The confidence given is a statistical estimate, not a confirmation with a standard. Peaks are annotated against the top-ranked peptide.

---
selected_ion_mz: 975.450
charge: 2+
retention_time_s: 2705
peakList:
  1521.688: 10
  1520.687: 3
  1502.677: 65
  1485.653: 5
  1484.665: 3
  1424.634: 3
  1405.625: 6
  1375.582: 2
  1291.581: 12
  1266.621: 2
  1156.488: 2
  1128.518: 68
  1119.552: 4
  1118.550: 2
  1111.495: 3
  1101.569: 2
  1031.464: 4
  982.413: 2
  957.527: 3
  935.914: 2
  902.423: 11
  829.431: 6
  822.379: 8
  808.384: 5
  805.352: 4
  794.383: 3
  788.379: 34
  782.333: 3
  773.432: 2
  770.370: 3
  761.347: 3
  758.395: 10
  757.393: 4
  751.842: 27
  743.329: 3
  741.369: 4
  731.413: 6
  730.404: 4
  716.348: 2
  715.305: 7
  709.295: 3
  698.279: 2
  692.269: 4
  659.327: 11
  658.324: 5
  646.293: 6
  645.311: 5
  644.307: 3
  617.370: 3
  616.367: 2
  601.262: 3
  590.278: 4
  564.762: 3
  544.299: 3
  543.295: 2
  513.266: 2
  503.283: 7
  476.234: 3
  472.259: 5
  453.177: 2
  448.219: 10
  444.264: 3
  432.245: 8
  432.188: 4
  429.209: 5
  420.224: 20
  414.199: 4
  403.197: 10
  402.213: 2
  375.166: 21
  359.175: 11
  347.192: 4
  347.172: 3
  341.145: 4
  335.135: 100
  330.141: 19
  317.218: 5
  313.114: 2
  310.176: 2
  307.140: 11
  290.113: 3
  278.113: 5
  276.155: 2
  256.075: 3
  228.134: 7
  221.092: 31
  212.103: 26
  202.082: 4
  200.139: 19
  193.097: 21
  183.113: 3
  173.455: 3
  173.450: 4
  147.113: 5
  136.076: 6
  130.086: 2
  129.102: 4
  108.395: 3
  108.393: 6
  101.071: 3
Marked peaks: 129.102 (y1-H2O), 130.086 (y1-NH3), 136.076 (Imm-Y), 147.113 (y1), 193.097 (a2), 200.139 (NI-CO internal), 212.103 (PN internal), 221.092 (b2), 228.134 (NI internal), 276.155 (y2), 278.113 (YN internal), 307.140 (a3), 335.135 (b3), 341.145 (PEN internal), 347.192 (y3), 375.166 (PNY internal), 420.224 (a4), 448.219 (b4), 476.234 (y4), 564.762 (y10^2), 590.278 (y5), 601.262 (PNYPE internal), 646.293 (y11^2), 715.305 (PNYPEN internal), 743.329 (y13-NH3^2), 751.842 (y13^2), 770.370 (y7-H2O), 788.379 (y7), 794.383 (a7), 805.352 (b7-NH3), 808.384 (y14^2), 822.379 (b7), 902.423 (y8), 1031.464 (y9), 1111.495 (y10-NH3), 1128.518 (y10), 1291.581 (y11), 1405.625 (y12), 1484.665 (y13-H2O), 1485.653 (y13-NH3), 1502.677 (y13)
Proposed peptide: GYNIPNYPENPTNEAEK (0.99)
Mods: none | Calculated monoisotopic mass: 1948.8803 Da | Intensity explained: 70% | Bond coverage: 14 of 16 | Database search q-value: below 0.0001 | Taxon: Sulfurospirillum multivorans | Order not fixed by the main ion series: G1-Y2, P11-T12

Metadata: Organisms in this study: Sulfurospirillum multivorans and Sulfurospirillum cavolei NBRC 109482. Cleaved with trypsin. The spectra come from Orbitrap Fusion, and fragmentation was by HCD.